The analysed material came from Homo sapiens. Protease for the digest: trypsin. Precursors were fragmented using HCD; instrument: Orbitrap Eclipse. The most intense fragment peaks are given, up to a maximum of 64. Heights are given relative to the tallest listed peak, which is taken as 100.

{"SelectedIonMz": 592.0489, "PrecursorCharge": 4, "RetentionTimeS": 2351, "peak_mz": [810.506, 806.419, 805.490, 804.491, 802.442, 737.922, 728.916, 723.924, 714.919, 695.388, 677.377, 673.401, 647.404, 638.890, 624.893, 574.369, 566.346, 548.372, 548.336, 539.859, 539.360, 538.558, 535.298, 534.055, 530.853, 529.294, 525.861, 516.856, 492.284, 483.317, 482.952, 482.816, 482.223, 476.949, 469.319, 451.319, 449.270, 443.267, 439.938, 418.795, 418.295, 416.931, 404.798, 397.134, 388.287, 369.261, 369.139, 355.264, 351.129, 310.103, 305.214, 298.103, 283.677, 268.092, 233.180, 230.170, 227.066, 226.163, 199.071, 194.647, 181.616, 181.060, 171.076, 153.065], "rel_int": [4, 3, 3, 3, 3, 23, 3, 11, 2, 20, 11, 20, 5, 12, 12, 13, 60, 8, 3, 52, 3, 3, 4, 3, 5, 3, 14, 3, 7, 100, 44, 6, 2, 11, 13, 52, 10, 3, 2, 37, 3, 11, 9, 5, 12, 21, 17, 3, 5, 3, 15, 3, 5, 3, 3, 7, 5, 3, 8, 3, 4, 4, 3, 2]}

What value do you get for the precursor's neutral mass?
Subtract 1.00728 from the m/z and multiply the result by 4: 2364.166 Da.

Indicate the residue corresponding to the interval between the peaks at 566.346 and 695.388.
The match is glutamate (E): gap 129.042, residue mass 129.043.

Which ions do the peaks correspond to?
m/z 451.319: y1 +K[+304.2071]
m/z 226.163: y1(2+)
m/z 566.346: y2 +D
m/z 283.677: y2(2+)
m/z 695.388: y3 +E
m/z 369.261: b1(2+) +[+304.2071]-K[+304.2071]
m/z 418.795: b2(2+) +V
m/z 483.317: b3(2+) +E
m/z 539.859: b4(2+) +L
m/z 548.336: y2-H2O
m/z 677.377: y3-H2O
m/z 806.419: y4-H2O
m/z 530.853: b4-H2O(2+)
m/z 574.369: b5-H3PO4(2+)
m/z 638.890: b6-H3PO4(2+)
m/z 305.214: cleaved tag

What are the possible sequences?
[+304.2071]-K[+304.2071]VELS[+79.9663]ES[+79.9663]EEDK[+304.2071]
Probability: 99%

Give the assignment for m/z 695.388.
m/z 695.388: y3, the last 3 residues (EDK), charge 1+.

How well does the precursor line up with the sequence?
theoretical_mz=592.0494; error=-0.8 ppm.

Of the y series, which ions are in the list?
y1, y2 and y3.